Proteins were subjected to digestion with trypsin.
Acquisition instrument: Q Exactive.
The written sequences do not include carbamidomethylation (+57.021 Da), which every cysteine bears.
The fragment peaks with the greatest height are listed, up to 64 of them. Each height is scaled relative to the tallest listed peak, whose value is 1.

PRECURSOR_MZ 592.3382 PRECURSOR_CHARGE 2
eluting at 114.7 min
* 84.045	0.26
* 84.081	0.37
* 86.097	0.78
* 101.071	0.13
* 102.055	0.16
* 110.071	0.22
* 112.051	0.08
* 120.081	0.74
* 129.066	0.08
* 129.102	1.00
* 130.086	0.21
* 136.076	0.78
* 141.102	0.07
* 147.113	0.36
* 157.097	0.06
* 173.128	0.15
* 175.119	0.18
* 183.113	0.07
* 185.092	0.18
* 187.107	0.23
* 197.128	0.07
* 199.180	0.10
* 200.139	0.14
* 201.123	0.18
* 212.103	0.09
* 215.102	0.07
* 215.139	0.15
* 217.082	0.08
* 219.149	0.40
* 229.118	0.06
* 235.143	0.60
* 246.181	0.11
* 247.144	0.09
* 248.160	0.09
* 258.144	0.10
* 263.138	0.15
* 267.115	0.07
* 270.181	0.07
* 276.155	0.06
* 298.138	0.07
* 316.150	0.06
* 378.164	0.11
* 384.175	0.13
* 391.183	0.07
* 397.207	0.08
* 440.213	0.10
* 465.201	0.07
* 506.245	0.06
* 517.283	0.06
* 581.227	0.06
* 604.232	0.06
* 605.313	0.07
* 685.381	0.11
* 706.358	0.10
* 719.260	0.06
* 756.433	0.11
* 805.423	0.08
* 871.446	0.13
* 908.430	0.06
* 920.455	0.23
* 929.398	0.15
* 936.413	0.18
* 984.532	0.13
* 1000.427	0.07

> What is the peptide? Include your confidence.
AKLDAPNLDVK, high

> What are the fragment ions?
m/z 129.10: y1-18
m/z 86.10: Imm-L/I
m/z 84.08: Imm-K-17
m/z 147.11: y1
m/z 130.09: y1-17
m/z 200.14: b2
m/z 871.45: y8
m/z 984.53: y9
m/z 685.38: y6
m/z 246.18: y2
m/z 756.43: y7
m/z 183.11: b2-17
Another precursor seems to contribute: YVDVTVEETK [z=2] - y2 248.16, b2 263.14, b3 378.16, y4 506.25, y5 605.31, y6 706.36, y7 805.42, y8 920.46